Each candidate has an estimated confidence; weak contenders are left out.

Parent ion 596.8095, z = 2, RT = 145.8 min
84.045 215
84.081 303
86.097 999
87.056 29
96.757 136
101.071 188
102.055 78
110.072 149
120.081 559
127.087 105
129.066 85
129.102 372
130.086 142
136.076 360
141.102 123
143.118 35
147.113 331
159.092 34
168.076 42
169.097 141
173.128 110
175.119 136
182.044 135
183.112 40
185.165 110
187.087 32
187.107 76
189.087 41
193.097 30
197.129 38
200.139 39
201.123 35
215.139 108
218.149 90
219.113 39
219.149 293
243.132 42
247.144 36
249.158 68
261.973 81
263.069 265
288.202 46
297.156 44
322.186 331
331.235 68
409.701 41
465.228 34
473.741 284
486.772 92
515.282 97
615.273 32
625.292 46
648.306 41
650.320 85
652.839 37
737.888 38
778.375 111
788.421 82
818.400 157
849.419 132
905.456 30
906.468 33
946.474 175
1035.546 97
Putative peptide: FVPAQNVDFR (99%)
PTMs: none; Chemical formula: C55H81N15O15; Monoisotopic mass: 1191.6037 Da; Precursor mass error: +0.7 ppm; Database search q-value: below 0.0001; From protein: Exocyst complex component Sec3 PIP2-binding N-terminal domain-containing protein (TRIADDRAFT_25724, B3RXF7); Residues: 122-131; Observed mass: 1191.604 Da
Fragment assignments: 84.045 [Q-NH3 immonium], 87.056 [N immonium], 101.071 [Q immonium], 120.081 [F immonium], 175.119 [y1], 219.149 [a2], 247.144 [b2], 297.156 [int PAQ], 322.186 [y2], 465.228 [y8-NH3²⁺], 473.741 [y8²⁺], 625.292 [int PAQNVD], 650.320 [y5], 778.375 [y6], 849.419 [y7], 946.474 [y8]

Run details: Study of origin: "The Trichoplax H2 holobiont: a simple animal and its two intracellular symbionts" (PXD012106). Biological source: Trichoplax sp. H2. Experimental condition: material: whole animals. The sample was digested using trypsin. Fragmentation: HCD; instrument: Q Exactive.